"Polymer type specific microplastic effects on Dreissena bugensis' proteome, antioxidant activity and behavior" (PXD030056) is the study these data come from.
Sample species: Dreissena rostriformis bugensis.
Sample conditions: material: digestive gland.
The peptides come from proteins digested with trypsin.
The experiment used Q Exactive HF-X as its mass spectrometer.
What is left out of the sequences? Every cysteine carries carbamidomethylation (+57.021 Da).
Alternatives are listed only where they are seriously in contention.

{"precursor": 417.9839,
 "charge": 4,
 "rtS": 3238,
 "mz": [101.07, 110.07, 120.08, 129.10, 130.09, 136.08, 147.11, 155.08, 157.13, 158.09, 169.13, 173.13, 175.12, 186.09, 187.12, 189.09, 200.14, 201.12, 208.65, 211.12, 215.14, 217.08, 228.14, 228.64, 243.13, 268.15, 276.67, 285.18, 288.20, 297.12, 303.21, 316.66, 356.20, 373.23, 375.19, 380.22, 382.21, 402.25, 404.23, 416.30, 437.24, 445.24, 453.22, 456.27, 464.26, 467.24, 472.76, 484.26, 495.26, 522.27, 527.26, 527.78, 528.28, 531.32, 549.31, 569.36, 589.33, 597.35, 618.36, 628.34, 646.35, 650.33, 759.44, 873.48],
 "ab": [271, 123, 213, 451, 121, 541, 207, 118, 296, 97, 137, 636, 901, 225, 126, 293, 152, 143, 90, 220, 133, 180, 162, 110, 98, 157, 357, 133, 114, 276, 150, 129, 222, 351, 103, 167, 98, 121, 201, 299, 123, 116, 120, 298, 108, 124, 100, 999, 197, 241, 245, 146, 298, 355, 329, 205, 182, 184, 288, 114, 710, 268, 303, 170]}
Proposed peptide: ARQQLQANLDDLKR
Confidence: confident, 99%
PTMs: none | Chemical formula: C69H121N25O23 | Calculated monoisotopic mass: 1667.9067 Da | Precursor error: -0.1 ppm | Backbone bonds with an ion: 12 of 13 | Protein match: Paramyosin (DPMN_112278, A0A9D4QQI0) | Position in protein: 226-239 | Order taken from the database: A1-R2
Fragment ions: 175.12 -> y1 +R, 303.21 -> y2 +K, 416.30 -> y3 +L, 208.65 -> y3 2+, 531.32 -> y4 +D, 646.35 -> y5 +D, 759.44 -> y6 +L, 380.22 -> y6 2+, 873.48 -> y7 +N, 437.24 -> y7 2+, 472.76 -> y8 2+ +A, 228.14 -> b2 +AR, 356.20 -> b3 +Q, 484.26 -> b4 +Q, 597.35 -> b5 +L, 158.09 -> y1-NH3, 200.14 -> y3-NH3 2+, 628.34 -> y5-H2O, 527.78 -> y9-H2O 2+, 528.28 -> y9-NH3 2+, 211.12 -> b2-NH3, 467.24 -> b4-NH3, 456.27 -> a4, 186.09 -> internal AN, 101.07 -> imm Q